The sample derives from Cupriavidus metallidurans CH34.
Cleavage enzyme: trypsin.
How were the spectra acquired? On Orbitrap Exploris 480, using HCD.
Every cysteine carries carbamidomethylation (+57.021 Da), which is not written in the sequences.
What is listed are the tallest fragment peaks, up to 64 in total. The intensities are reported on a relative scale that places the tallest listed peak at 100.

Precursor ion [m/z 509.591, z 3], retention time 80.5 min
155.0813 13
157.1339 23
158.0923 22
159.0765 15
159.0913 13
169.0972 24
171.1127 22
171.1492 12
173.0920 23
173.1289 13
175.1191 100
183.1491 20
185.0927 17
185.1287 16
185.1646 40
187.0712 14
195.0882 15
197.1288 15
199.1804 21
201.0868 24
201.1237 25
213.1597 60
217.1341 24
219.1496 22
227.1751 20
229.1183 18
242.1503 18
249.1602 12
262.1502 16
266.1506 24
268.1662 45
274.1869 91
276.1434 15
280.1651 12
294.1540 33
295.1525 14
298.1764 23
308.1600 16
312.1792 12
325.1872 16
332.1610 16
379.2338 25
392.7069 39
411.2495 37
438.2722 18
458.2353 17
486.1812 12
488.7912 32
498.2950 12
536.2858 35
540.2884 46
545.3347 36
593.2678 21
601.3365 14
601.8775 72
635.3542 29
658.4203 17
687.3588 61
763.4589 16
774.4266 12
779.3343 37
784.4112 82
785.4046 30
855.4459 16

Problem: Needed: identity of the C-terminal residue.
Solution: It is arginine (R).

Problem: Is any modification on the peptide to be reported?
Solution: No.

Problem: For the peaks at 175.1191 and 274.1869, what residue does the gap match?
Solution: The gap amounts to 99.0678; the matching residue is valine (V) at residue mass 99.0684.

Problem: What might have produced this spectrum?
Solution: HGVPSDADLVFDVR (high, 99%)

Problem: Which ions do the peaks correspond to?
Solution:
mz,ion
175.1191,y1
274.1869,y2
536.2858,y4
635.3542,y5
195.0882,b2
294.1540,b3
593.2678,b6
779.3343,b8
158.0923,y1-NH3
276.1434,b3-H2O
486.1812,internal PSDAD

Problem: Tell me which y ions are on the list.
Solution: y1, y2, y4 and y5.

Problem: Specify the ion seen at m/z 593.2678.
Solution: The peak at m/z 593.2678 belongs to b6, i.e. the first 6 residues (HGVPSD), charge 1+.